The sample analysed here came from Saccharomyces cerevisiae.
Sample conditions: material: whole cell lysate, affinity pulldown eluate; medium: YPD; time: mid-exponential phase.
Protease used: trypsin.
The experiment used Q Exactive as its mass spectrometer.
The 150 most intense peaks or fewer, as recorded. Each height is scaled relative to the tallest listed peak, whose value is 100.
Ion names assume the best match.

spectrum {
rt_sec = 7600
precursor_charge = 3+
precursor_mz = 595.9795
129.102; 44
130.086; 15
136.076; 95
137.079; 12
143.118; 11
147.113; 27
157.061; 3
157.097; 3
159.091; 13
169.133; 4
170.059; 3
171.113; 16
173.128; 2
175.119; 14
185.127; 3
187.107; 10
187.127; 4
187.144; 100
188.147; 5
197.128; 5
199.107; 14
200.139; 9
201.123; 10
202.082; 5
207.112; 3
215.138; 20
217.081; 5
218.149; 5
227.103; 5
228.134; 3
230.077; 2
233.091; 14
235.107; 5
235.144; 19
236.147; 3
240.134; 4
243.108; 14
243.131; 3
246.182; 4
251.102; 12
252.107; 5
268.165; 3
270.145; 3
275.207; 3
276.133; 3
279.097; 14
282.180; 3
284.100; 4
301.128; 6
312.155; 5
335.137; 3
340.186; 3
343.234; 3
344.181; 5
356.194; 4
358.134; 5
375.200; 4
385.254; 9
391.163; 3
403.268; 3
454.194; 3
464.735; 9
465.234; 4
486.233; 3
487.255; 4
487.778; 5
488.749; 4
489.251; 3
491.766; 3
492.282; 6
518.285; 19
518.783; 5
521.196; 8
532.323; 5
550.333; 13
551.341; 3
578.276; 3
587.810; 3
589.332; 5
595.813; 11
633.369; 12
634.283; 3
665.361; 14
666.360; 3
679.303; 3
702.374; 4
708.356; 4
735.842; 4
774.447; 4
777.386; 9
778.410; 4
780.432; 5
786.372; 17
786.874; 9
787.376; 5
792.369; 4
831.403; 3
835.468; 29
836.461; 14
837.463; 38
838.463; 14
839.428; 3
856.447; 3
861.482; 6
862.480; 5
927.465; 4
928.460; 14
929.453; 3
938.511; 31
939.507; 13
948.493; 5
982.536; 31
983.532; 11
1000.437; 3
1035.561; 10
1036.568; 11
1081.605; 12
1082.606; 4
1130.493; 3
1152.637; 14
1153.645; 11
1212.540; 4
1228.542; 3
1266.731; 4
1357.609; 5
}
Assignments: 147.113 y1 +K, 275.207 y2 +K, 403.268 y3 +Q, 550.333 y4 +F, 665.361 y5 +D, 835.468 y7 +GL, 982.536 y8 +F, 491.766 y8^2, 1081.605 y9 +V, 1152.637 y10 +A, 633.369 y11^2 +I, 279.097 b2 +YD, 521.196 b4 +NQ, 634.283 b5 +I, 129.102 y1-18, 130.086 y1-17, 385.254 y3-18, 532.323 y4-18, 786.372 b7-18, 251.102 a2, 356.194 int NQI, 358.134 int DNQ, 375.200 int AVFG, 391.163 int DFQ, 136.076 imm(Y), 137.079 imm(Y) 13C, 252.107 a2 13C, 666.360 y5 13C, 787.376 b7-18 13C, 983.532 y8 13C, 1082.606 y9 13C, 1153.645 y10 13C
Candidate: YDNQIAVFGLDFQKK
How sure: 99%
Competing matches: n/a
Calculated monoisotopic mass: 1784.9097 Da
Explained intensity: 38%
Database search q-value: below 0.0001
Precursor neutral mass: 1784.917 Da
Order not fixed by the main ion series: Y1-D2, N3-Q4, G9-L10